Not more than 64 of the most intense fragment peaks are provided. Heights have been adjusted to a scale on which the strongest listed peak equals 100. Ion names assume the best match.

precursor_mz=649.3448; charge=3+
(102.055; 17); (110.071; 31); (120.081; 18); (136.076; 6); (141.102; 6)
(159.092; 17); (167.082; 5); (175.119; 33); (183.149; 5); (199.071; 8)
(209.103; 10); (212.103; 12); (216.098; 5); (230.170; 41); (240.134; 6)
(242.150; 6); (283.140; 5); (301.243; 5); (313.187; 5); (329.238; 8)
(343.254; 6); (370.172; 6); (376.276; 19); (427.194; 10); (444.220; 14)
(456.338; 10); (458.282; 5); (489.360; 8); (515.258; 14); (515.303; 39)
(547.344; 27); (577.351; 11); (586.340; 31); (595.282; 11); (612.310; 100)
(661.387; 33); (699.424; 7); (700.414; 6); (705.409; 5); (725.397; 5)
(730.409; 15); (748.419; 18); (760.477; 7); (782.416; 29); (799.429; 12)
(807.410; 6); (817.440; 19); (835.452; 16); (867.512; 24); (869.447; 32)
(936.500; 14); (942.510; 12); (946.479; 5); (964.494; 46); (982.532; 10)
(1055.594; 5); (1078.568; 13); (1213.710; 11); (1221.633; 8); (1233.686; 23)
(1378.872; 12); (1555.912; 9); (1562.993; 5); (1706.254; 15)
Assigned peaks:
mz,ion
102.055,imm(E)
120.081,imm(F)
175.119,y1
230.170,tag ion
370.172,y3-NH3
427.194,y4-NH3
444.220,y4
515.258,y5
547.344,b3
595.282,y6-NH3
612.310,y6
661.387,b4
725.397,y7
730.409,b5-H2O
748.419,b5
782.416,y8
817.440,b6-H2O
835.452,b6
869.447,y9
936.500,a7
946.479,b7-H2O
964.494,b7
982.532,y10
1221.633,b10
Candidate: (+229.16)-GFLNSSELSGLPAGPDR
Assignment confidence: very strong
Calculated monoisotopic mass: 1945.0108 Da
Precursor mass error: +0.9 ppm
Bonds covered: 12 of 16
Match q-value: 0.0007
Order taken from the database: G1-L3, G14-D16

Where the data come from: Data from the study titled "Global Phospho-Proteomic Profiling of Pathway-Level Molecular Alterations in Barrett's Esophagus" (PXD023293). The sample was sourced from Homo sapiens. Digested with trypsin. Source instrument: Q Exactive HF-X. Multiply charged fragments may be listed at their singly charged m/z, since the data were charge-deconvoluted.